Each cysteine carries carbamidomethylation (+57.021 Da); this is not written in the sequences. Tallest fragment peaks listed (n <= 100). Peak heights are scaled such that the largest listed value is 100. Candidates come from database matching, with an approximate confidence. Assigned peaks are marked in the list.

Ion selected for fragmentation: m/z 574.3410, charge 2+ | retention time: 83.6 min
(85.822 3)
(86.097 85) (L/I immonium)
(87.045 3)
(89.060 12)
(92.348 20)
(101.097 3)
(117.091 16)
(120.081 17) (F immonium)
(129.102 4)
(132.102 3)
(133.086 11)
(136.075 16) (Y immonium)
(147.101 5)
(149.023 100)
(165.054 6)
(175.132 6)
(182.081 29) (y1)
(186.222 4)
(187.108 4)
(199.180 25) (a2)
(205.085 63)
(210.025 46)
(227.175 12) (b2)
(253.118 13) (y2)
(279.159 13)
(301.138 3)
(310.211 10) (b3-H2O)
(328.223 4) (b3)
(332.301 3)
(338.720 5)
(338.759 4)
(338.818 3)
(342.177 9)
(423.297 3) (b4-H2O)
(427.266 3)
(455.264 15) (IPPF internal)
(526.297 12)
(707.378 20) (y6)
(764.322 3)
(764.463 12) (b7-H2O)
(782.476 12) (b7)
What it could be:
* IITIPPFLAY, 99%
Modified residues: none; Calculated mass: 1146.6689 Da; Intensity explained: 43%; Cleavages seen: 6 of 9; Species: Homo sapiens; Specificity: one end was not made by the enzyme

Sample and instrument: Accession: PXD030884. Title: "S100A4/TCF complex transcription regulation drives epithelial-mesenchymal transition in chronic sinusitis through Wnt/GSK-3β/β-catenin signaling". Sample source (organism): Homo sapiens. Sample conditions: material: nasal mucosa tissue; clinical group: chronic rhinosinusitis. Protein digestion was performed with trypsin. Spectra were acquired by HCD fragmentation; the instrument was Q Exactive HF.